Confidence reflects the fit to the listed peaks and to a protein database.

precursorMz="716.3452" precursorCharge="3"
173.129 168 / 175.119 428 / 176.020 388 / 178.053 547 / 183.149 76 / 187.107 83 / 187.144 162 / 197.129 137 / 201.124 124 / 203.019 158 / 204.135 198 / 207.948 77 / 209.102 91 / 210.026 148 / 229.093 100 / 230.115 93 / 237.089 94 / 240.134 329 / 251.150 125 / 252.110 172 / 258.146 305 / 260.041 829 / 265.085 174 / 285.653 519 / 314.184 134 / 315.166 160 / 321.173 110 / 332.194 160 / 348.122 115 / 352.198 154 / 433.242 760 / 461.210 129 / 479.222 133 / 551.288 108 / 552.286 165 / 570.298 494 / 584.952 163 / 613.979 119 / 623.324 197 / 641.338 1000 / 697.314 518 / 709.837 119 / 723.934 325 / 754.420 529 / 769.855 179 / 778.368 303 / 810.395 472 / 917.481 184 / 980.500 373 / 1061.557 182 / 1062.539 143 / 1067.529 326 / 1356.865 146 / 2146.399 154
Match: LC(triox)LTLHNNEGSYLAHTQGK - very likely
PTMs: trioxidation on C2; Calculated mass: 2146.0113 Da; Error: +1.1 ppm; Intensity explained: 52%; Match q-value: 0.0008; Protein: Splicing factor 3A subunit 2 (SF3A2, Q15428); Protein's organism: Homo sapiens; Precursor neutral mass: 2146.014 Da
Ions assigned:
| m/z | ion |
|---|---|
| 187.11 | y(2)-NH3 |
| 204.14 | y(2) |
| 209.10 | internal AH |
| 229.09 | internal NN |
| 230.12 | internal TQ |
| 237.09 | a(2) |
| 251.15 | internal LH |
| 252.11 | internal HN |
| 265.09 | b(2) |
| 285.65 | y(5)^2+ |
| 314.18 | y(3)-H2O |
| 315.17 | y(3)-NH3 |
| 321.17 | y(6)^2+ |
| 332.19 | y(3) |
| 352.20 | internal TLH |
| 433.24 | y(4) |
| 461.21 | b(4)-H2O |
| 479.22 | b(4) |
| 552.29 | y(5)-H2O |
| 570.30 | y(5) |
| 623.32 | y(6)-H2O |
| 641.34 | y(6) |
| 697.31 | b(12)^2+ |
| 709.84 | y(13)^2+ |
| 754.42 | y(7) |
| 769.86 | y(14)-NH3^2+ |
| 778.37 | y(14)^2+ |
| 917.48 | y(8) |

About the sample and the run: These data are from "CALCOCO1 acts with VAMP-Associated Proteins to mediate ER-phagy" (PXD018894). The sample was sourced from Homo sapiens. Conditions of this sample: strain: Flp-In T-REx HEK293; material: cell lysate; genotype: stable expression of EGFP-CALCOCO1; treatment: bait: EGFP-CALCOCO1; extract: GFP immunoprecipitate. Peptides were generated by digestion with trypsin. The peptide ions were fragmented by HCD; the mass spectrometer was Q Exactive.